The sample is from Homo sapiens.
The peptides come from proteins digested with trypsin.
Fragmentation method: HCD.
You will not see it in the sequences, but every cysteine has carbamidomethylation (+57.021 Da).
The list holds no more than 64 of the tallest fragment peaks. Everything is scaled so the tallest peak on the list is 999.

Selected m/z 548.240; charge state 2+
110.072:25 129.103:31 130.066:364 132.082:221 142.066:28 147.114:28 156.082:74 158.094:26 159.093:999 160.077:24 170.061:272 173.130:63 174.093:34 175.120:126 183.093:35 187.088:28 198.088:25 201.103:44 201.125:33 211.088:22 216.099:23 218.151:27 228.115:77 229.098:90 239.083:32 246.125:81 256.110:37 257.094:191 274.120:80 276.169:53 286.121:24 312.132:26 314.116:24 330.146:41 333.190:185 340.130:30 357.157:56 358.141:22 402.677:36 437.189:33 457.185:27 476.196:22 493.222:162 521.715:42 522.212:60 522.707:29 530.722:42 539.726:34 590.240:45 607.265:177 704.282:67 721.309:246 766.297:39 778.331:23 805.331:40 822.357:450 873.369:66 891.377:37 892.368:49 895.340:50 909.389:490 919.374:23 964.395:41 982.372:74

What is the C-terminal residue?
The residue is arginine (R).

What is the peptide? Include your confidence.
WSTNNCGTR
Confidence: firm, 99%
Next best: n/a

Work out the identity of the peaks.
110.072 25 ?
129.103 31 ?
130.066 364 ?
132.082 221 ?
142.066 28 ?
147.114 28 ?
156.082 74 ?
158.094 26 y1-NH3
159.093 999 Imm-W
160.077 24 ?
170.061 272 ?
173.130 63 ?
174.093 34 ?
175.120 126 y1
183.093 35 ?
187.088 28 ?
198.088 25 internal-TN-H2O
201.103 44 ?
201.125 33 ?
211.088 22 ?
216.099 23 internal-TN
218.151 27 ?
228.115 77 ?
229.098 90 ?
239.083 32 ?
246.125 81 a2
256.110 37 b2-H2O
257.094 191 ?
274.120 80 b2
276.169 53 y2
286.121 24 ?
312.132 26 ?
314.116 24 ?
330.146 41 ?
333.190 185 y3
340.130 30 ?
357.157 56 b3-H2O
358.141 22 ?
402.677 36 y7-H2O(2+)
437.189 33 ?
457.185 27 ?
476.196 22 y4-NH3
493.222 162 y4
521.715 42 ?
522.212 60 ?
522.707 29 ?
530.722 42 ?
539.726 34 precursor-NH3(2+)
590.240 45 y5-NH3
607.265 177 y5
704.282 67 y6-NH3
721.309 246 y6
766.297 39 ?
778.331 23 ?
805.331 40 y7-NH3
822.357 450 y7
873.369 66 ?
891.377 37 y8-H2O
892.368 49 y8-NH3
895.340 50 ?
909.389 490 y8
919.374 23 ?
964.395 41 ?
982.372 74 ?

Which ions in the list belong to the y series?
y1, y2, y3, y4, y5, y6, y7 and y8.

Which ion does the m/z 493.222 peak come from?
m/z 493.222 = y4; the last 4 residues (CGTR), charge 1+.